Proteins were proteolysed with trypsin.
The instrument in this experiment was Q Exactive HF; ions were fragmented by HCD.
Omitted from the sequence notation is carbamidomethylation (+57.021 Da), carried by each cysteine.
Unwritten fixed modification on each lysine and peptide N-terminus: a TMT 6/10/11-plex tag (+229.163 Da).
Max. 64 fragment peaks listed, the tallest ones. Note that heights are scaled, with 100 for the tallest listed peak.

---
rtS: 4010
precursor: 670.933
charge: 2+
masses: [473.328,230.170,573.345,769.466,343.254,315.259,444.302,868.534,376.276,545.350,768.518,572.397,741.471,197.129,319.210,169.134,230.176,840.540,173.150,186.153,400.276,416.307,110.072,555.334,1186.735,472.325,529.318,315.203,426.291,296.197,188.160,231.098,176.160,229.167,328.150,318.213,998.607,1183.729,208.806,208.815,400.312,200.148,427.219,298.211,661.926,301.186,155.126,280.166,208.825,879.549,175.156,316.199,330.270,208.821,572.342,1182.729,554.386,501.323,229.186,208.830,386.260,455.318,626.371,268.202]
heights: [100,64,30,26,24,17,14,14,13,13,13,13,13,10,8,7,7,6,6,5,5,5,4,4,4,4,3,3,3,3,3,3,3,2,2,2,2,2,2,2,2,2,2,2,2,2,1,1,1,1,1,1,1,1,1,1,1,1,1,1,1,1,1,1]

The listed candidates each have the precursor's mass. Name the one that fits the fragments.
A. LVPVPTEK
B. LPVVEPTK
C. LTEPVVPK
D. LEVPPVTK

LTEPVVPK, candidate C.

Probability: 99%
Peak labels: [(376.276, "y1"), (473.328, "y2"), (572.397, "y3"), (768.518, "y5"), (998.607, "y7"), (343.254, "b1"), (444.302, "b2"), (573.345, "b3"), (769.466, "b5"), (868.534, "b6"), (455.318, "y2-18"), (554.386, "y3-18"), (879.549, "y6-18"), (426.291, "b2-18"), (555.334, "b3-18"), (315.259, "a1"), (416.307, "a2"), (545.350, "a3"), (741.471, "a5"), (840.540, "a6"), (661.926, "prec-18^2"), (169.134, "internal PV-28"), (197.129, "internal PV"), (231.098, "internal TE"), (296.197, "internal PVV"), (328.150, "internal TEP"), (427.219, "internal TEPV"), (230.170, "cleaved tag")]